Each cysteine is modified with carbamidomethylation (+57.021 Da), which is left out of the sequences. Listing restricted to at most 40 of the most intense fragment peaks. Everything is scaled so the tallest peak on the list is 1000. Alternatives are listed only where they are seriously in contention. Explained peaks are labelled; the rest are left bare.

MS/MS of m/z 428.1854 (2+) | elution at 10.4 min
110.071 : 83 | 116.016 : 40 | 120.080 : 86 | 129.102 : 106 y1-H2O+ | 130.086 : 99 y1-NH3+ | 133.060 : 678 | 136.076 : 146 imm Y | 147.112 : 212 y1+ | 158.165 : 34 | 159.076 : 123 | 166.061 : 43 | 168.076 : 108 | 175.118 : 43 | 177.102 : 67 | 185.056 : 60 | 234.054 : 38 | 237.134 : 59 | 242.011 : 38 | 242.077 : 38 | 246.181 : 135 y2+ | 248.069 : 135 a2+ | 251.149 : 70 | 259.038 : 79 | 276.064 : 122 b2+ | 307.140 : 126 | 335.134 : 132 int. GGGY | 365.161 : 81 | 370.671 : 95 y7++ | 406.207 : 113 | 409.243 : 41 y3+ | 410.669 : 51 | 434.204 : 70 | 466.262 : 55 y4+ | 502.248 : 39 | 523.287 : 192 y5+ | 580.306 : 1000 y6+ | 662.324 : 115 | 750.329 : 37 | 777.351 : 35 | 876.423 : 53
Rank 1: DCGGGYVK
Posterior probability: 0.99
Modifications: only the fixed ones
Elemental formula: C35H54N10O13S
Precursor error: -3.5 ppm
Share of listed intensity explained: 51%
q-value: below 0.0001
Protein: Calreticulin (CALR, P27797)
Location: 104-111
Protein's organism: Homo sapiens
Specificity: one end was not made by the enzyme
Order not fixed by the main ion series: none

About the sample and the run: The sample comes from Homo sapiens. Experimental condition: material: colon biopsy tissue; clinical group: severe ulcerative colitis; treatment: none (no infliximab history). Proteins were digested with trypsin. Spectra from Orbitrap Exploris 480, fragmentation method HCD.